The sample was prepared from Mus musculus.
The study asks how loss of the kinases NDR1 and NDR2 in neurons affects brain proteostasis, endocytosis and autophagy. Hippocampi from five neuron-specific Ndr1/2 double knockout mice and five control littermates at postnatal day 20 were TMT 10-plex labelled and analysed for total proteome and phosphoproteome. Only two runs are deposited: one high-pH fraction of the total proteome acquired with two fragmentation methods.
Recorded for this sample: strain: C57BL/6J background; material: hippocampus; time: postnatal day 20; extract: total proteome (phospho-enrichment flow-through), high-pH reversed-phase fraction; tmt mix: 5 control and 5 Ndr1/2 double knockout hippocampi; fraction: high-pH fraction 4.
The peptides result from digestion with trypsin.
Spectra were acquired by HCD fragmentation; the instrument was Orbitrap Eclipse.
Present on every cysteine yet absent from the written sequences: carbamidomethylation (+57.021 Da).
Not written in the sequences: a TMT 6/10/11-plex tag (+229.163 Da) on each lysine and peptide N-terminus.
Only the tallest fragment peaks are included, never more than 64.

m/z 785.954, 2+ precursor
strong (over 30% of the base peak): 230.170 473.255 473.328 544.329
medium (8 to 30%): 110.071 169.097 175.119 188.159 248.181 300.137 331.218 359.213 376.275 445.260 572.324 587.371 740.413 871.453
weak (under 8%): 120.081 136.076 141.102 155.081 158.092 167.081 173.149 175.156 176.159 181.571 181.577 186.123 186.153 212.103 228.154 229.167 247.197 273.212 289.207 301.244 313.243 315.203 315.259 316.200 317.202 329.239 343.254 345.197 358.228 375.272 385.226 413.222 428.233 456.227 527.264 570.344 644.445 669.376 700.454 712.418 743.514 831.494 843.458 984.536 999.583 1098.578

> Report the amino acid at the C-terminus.
Lysine [K].

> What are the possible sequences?
ENVPAMINPK, 99%

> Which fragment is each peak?
141.102: internal-PA-CO, 169.097: internal-PA, 212.103: internal-NP, 230.170: tag ion, 300.137: internal-PAM, 331.218: a1, 359.213: b1, 376.275: y1, 413.222: internal-PAMI, 445.260: a2, 456.227: b2-NH3, 473.255: b2, 473.328: y2, 527.264: internal-PAMIN, 544.329: a3, 570.344: y3-NH3, 572.324: b3, 587.371: y3, 669.376: b4, 700.454: y4, 712.418: a5, 740.413: b5, 831.494: y5, 843.458: a6, 871.453: b6, 984.536: b7, 999.583: y7, 1098.578: b8

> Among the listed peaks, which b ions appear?
b1, b2, b3, b4, b5, b6, b7 and b8.